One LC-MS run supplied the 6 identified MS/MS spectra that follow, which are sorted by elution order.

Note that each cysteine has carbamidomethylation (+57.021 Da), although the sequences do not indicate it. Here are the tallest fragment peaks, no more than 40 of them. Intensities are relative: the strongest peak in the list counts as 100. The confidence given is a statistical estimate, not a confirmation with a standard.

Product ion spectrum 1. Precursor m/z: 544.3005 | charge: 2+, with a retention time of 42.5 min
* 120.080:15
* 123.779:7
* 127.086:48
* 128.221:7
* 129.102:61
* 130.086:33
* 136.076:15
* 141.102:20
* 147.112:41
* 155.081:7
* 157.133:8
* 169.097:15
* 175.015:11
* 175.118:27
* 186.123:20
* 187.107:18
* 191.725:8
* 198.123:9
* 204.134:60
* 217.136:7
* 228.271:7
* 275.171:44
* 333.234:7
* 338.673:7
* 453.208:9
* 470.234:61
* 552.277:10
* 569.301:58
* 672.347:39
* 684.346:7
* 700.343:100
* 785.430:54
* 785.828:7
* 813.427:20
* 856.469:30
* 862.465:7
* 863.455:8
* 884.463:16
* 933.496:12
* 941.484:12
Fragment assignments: 129.10 y1-H2O, 130.09 y1-NH3, 147.11 y1, 186.12 y2-H2O, 187.11 y2-NH3, 204.13 y2, 275.17 y3, 453.21 b4-NH3, 470.23 b4, 552.28 b5-NH3, 569.30 b5, 672.35 a6, 700.34 b6, 785.43 a7, 813.43 b7, 856.47 a8, 884.46 b8, 941.48 b9
Match: (+26)-RATDVMIAGK, 0.85

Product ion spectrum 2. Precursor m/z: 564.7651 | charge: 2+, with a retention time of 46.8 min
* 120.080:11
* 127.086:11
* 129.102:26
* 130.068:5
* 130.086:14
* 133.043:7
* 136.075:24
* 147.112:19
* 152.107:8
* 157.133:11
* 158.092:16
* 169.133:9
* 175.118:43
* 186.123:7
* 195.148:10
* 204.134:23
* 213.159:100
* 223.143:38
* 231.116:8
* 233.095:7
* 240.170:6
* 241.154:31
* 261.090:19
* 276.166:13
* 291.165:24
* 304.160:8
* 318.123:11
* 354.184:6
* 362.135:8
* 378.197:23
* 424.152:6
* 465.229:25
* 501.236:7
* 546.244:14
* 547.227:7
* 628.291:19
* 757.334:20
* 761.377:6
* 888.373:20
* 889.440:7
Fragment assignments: 129.10 y1-H2O, 130.09 y1-NH3, 136.08 immonium Y, 147.11 y1, 186.12 y2-H2O, 204.13 y2, 213.16 a2, 223.14 b2-H2O, 233.10 internal-TM, 241.15 b2, 261.09 internal-ME, 291.17 y3, 354.18 b3-H2O, 362.14 internal-TME, 378.20 y4, 424.15 internal-MEY, 465.23 y5, 501.24 b4, 628.29 y6, 757.33 y7, 888.37 y8
Match: (+26)-ITMEYSSSGK, 0.90

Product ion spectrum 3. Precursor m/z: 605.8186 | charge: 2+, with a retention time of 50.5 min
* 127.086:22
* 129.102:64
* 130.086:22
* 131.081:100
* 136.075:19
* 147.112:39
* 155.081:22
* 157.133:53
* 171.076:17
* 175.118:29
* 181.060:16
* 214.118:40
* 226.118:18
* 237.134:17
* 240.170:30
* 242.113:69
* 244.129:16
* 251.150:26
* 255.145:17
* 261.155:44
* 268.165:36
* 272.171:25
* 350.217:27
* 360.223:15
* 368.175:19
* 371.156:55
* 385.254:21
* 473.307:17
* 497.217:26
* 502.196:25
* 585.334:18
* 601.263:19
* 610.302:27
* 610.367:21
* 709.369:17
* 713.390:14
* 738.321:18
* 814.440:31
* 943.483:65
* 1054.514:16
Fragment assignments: 129.10 y1-H2O, 130.09 y1-NH3, 147.11 y1, 214.12 a2, 242.11 b2, 244.13 y2-NH3, 261.16 y2, 350.22 internal-VHL, 360.22 y3, 368.18 internal-MVH, 371.16 b3, 473.31 y4, 497.22 internal-EMVH, 502.20 b4, 601.26 b5, 610.37 y5, 738.32 b6
Match: (+26)-SQEMVHLVNK, 0.90

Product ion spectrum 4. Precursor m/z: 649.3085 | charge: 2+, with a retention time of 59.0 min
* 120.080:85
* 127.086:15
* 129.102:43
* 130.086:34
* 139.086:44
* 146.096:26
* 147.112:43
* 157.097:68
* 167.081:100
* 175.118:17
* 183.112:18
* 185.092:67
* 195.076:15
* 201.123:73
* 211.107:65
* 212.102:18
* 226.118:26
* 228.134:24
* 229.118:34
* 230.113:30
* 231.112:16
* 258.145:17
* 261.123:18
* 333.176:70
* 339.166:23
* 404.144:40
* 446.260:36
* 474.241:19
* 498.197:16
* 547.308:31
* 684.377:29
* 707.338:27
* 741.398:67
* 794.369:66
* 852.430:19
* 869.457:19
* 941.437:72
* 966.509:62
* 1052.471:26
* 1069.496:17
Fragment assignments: 120.08 immonium F, 129.10 y1-H2O, 130.09 y1-NH3, 147.11 y1, 201.12 a2, 211.11 b2-H2O, 212.10 internal-TQ-H2O, 229.12 b2, 230.11 internal-TQ, 258.15 y2-H2O, 333.18 y3, 339.17 b3-H2O, 446.26 y4, 547.31 y5, 707.34 y6, 794.37 y7, 941.44 y8, 1052.47 y9-NH3, 1069.50 y9
Match: (+26)-TTQFSCTLGEK, 0.85

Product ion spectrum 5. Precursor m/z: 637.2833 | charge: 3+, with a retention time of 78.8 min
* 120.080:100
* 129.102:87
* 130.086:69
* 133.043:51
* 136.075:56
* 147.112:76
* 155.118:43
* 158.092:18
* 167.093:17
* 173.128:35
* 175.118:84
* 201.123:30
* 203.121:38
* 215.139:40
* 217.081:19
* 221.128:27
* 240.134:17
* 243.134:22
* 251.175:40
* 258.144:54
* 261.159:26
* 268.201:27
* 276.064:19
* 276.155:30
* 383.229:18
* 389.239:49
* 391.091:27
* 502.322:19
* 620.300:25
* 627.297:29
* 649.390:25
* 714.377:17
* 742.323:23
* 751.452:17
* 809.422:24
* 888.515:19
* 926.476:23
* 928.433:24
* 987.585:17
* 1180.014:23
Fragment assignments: 120.08 immonium F, 129.10 y1-H2O, 130.09 y1-NH3, 133.04 immonium C(cam), 147.11 y1, 215.14 internal-LE-CO, 243.13 internal-LE, 251.18 b2-NH3, 258.14 y2-H2O, 261.16 internal-FI, 268.20 b2, 276.06 internal-DC, 276.16 y2, 383.23 b3, 389.24 y3, 391.09 internal-DDC, 502.32 y4, 627.30 b5, 649.39 y5, 742.32 b6, 809.42 y6
Match: (+26)-LKDEDDEDDCFILEK, 0.85

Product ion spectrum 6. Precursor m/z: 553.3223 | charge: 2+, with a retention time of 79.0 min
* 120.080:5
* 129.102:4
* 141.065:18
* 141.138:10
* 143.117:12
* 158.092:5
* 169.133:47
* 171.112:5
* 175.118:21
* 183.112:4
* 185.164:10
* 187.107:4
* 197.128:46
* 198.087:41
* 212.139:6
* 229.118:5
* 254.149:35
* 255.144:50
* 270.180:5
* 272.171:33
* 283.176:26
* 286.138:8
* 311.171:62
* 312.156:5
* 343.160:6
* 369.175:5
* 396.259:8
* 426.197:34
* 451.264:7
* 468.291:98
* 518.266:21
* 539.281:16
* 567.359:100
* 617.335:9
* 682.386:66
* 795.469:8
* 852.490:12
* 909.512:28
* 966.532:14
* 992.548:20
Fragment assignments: 143.12 internal-GI-CO, 158.09 y1-NH3, 169.13 a2, 171.11 internal-GI, 175.12 y1, 197.13 b2, 229.12 internal-ID, 254.15 b3, 255.14 y2-NH3, 272.17 y2, 283.18 a4, 286.14 internal-GID, 311.17 b4, 312.16 internal-DVP, 343.16 internal-GGID, 451.26 y4-NH3, 468.29 y4, 539.28 b6, 567.36 y5, 682.39 y6, 795.47 y7, 852.49 y8, 909.51 y9, 966.53 y10
Match: (+26)-IGGGIDVPVPR, 0.90

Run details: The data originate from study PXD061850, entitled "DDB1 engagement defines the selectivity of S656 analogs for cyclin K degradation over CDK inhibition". The sample under study is from Homo sapiens. The sample: strain: OCI-AML5; material: cells. Digestion was done with trypsin. Acquired on Q Exactive HF with HCD.